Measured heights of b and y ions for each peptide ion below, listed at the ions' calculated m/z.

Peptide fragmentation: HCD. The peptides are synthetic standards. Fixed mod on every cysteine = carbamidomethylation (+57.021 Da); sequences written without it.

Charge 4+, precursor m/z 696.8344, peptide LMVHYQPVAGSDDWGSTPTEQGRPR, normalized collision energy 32
175.119	2	y1+
245.132	4	b2+
272.172	7	y2+
307.180	3	y5++
386.694	15	b6++
435.221	16	b7++
470.752	27	y8++
481.259	8	b4+
484.755	5	b8++
520.273	4	b9++
521.275	7	y9++
564.791	17	y10++
593.302	81	y11++
613.353	5	y5+
644.323	11	b5+
671.652	2	y19+++
686.342	74	y12++
742.395	1	y6+
743.855	33	y13++
772.381	73	b6+
801.369	17	y14++
844.885	13	y15++
869.434	2	b7+
873.396	52	y16++
908.914	100	y17++
940.496	5	y8+
958.448	5	y18++
968.502	10	b8+
1006.975	4	y19++
1039.539	7	b9+
1041.544	2	y9+
1096.561	2	b10+
1413.647	4	b13+

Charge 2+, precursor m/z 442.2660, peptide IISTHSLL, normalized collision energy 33
132.102	22	y1+
227.175	42	b2+
245.186	4	y2+
320.177	12	b6++
332.218	3	y3+
469.277	64	y4+
552.314	11	b5+
570.325	14	y5+
639.346	71	b6+
657.357	100	y6+
752.430	17	b7+
770.441	44	y7+

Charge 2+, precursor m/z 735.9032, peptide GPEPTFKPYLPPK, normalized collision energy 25
147.113	6	y1+
155.081	9	b2+
244.166	12	y2+
284.124	13	b3+
341.218	77	y3+
594.345	100	y10++
614.324	9	b11++
629.293	6	b6+
658.866	6	y11++
714.419	7	y6+
757.388	3	b7+
842.513	5	y7+
989.582	4	y8+
1017.504	5	b9+
1130.588	70	b10+
1187.682	27	y10+
1227.641	5	b11+
1316.725	6	y11+

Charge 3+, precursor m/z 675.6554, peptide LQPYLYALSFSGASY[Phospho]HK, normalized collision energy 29
147.113	11	y1+
242.150	58	b2+
532.216	5	y9++
614.233	5	y4+
705.808	13	y12++
742.292	21	y6+
762.350	20	y13++
829.324	23	y7+
843.882	6	y14++
892.408	100	y15++
976.392	19	y8+
1063.424	38	y9+
1176.509	15	y10+
1247.546	20	y11+
1410.609	15	y12+

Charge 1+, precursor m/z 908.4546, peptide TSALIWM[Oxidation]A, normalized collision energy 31
237.090	55	y2+
260.124	59	b3+
373.208	87	b4+
423.170	100	y3+
486.292	27	b5+
536.254	8	y4+
672.372	19	b6+
819.407	11	b7+

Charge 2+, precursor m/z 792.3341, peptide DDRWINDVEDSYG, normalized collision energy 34
239.103	38	y2+
326.135	5	y3+
387.162	18	b3+
400.688	3	b6++
458.201	14	b7++
573.242	12	b4+
686.326	24	b5+
800.369	17	b6+
915.396	100	b7+
1014.464	30	b8+
1143.506	24	b9+
1258.533	40	b10+
1345.566	17	b11+

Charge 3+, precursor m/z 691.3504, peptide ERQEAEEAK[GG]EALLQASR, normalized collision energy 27
175.119	6	y1+
262.151	11	y2+
286.151	4	b2+
333.188	23	y3+
414.210	3	b3+
436.691	3	b7++
461.247	52	y4+
472.209	2	b8++
543.252	13	b4+
565.320	26	y9++
574.331	81	y5+
593.278	24	b9++
614.289	19	b5+
657.800	19	b10++
665.360	3	y11++
687.415	72	y6+
693.318	25	b11++
729.881	1	y12++
743.332	33	b6+
749.860	23	b12++
758.452	100	y7+
765.400	3	y13++
806.402	14	b13++
872.374	54	b7+
887.495	100	y8+
905.950	3	b15++
943.412	67	b8+
949.466	1	b16++
1129.632	11	y9+
1185.549	5	b9+
1200.670	3	y10+
1314.592	2	b10+

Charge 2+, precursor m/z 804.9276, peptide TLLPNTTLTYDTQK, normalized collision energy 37
147.113	7	y1+
215.139	100	b2+
275.171	7	y2+
328.223	3	b3+
376.219	22	y3+
491.246	21	y4+
641.320	6	y11++
654.309	22	y5+
755.357	40	y6+
868.441	21	y7+
969.489	16	y8+
1070.536	19	y9+
1184.579	16	y10+
1281.632	25	y11+
1394.716	2	y12+